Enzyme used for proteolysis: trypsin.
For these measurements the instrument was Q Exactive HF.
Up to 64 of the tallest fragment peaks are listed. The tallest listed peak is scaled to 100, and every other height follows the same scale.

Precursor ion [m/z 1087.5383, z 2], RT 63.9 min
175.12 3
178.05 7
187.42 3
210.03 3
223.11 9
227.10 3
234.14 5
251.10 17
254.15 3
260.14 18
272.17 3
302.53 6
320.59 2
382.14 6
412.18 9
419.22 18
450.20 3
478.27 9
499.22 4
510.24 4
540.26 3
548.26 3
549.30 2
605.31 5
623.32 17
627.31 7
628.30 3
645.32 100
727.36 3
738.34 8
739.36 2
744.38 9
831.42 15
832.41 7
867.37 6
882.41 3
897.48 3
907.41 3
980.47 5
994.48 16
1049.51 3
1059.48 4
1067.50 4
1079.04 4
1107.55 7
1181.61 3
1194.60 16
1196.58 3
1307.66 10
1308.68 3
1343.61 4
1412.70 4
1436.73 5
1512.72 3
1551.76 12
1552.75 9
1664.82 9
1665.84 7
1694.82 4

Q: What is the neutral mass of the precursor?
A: 2173.062 Da, found by subtracting 1.00728 from the m/z and multiplying the difference by 2.

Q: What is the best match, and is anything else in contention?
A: SYMKIDELSLYSVPEGQSK (confidence 99%)

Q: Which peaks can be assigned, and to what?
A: a2 at 223.11; internal PE at 227.10; y2 at 234.14; b2 at 251.10; internal MK at 260.14; b3 at 382.14; internal PEGQ at 412.18; y4 at 419.22; internal PEGQS at 499.22; b4 at 510.24; y5 at 548.26; b5-H2O at 605.31; b5 at 623.32; y6-H2O at 627.31; y6-NH3 at 628.30; y6 at 645.32; y7-NH3 at 727.36; b6 at 738.34; y7 at 744.38; y8 at 831.42; b8 at 980.47; y9 at 994.48; b9-H2O at 1049.51; b9 at 1067.50; prec-NH3²⁺ at 1079.04; y10 at 1107.55; y11 at 1194.60; y12 at 1307.66; b12-H2O at 1412.70; y13 at 1436.73; b13-NH3 at 1512.72; y14 at 1551.76; y15 at 1664.82

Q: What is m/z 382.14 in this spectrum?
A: It is b3 at m/z 382.14: the first 3 residues (SYM), charge 1+.